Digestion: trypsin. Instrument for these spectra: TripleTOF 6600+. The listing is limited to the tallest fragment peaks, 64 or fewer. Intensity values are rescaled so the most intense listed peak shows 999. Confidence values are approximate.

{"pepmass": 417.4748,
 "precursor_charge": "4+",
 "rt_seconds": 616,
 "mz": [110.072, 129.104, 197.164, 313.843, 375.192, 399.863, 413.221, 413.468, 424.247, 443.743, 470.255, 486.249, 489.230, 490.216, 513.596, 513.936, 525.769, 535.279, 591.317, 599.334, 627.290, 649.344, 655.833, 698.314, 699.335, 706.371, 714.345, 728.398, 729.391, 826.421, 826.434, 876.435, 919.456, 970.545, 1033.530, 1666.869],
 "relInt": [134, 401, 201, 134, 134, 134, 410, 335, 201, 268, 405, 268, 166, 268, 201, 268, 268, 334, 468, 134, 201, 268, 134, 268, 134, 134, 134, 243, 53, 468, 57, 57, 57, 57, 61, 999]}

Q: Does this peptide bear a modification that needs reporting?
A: No, none.

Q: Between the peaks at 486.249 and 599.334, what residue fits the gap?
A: The spacing comes out at 113.085. That corresponds to leucine or isoleucine (L/I), residue mass 113.084.

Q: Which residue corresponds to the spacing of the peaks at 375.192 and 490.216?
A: Gap 115.024: aspartate (D), residue mass 115.027.

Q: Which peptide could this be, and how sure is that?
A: KLDELEIKAHDAER
Probability correct: 99%

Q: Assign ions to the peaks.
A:
  375.19 y3
  490.22 y4
  627.29 y5
  698.31 y6
  826.42 y7
  470.26 y8++
  313.84 y8+++
  591.32 y10++
  655.83 y11++
  513.60 y13+++
  486.25 b4
  599.33 b5
  525.77 y9-H2O++
  413.22 p-NH3++++
  1666.87 p
  110.07 immonium H
  413.47 p-NH3++++ isotope

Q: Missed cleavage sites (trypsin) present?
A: 2, after K1 and K8.